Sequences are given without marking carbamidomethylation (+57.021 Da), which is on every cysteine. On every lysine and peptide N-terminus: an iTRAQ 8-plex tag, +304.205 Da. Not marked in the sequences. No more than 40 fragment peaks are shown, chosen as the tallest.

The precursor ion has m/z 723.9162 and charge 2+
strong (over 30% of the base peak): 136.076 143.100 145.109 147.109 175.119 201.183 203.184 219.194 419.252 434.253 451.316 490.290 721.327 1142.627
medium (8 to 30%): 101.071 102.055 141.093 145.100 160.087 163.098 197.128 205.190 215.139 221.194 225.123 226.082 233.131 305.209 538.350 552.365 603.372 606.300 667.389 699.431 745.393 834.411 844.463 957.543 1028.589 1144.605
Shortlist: {"NALVTGIANNR": "99%"}
PTMs: only the fixed ones; Monoisotopic mass: 1445.8257 Da; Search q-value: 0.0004; Protein match: Enoyl-[acyl-carrier-protein] reductase [NADH] (MAE_01820, B0JRF9); Observed mass: 1445.818 Da
Fragment assignments: 175.119: y1, 419.252: b1, 490.290: b2, 603.372: b3, 745.393: y7, 844.463: y8, 957.543: y9, 1028.589: y10

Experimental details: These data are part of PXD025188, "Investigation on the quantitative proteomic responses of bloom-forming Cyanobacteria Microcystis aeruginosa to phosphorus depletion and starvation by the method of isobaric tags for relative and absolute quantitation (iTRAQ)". The sample was obtained from Microcystis aeruginosa. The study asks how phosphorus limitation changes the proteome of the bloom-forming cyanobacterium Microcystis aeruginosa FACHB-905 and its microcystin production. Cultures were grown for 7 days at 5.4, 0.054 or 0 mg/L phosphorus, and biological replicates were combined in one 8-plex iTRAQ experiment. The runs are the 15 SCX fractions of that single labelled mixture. Cells ground in liquid nitrogen, TCA/acetone precipitation, SDT lysis, FASP trypsin digestion, 8-plex iTRAQ labelling, pooled, SCX fractionation into 15 fractions, C18 nanoLC-MS/MS (60 min) on Q Exactive, positive mode, top-10 HCD. Experimental condition: strain: FACHB-905; material: cells; medium: BG-11 with varied phosphorus; time: 7 days; mixed conditions: phosphorus 5.4 mg/L (2 replicates), 0.054 mg/L (3 replicates), 0 mg/L (3 replicates); fraction: SCX fraction 5. The protease used was trypsin. The peptide ions were fragmented by HCD; the mass spectrometer was Q Exactive HF.